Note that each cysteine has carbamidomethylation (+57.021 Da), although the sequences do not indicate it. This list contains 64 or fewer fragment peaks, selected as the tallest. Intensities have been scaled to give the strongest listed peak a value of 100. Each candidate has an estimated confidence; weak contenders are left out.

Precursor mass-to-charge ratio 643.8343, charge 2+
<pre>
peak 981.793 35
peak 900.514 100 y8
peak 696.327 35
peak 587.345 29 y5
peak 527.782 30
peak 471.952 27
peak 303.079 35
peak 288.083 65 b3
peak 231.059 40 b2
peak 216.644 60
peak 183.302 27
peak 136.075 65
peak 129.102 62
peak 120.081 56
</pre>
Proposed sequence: DDGVDVVLVAER (80%)
Neutral mass: 1285.654 Da

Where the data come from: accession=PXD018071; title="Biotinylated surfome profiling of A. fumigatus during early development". Biological source: Aspergillus fumigatus CEA10. Recorded for this sample: strain: CEA10; extract: SDS buffer extract. The protease used was trypsin. Source instrument: Q Exactive HF.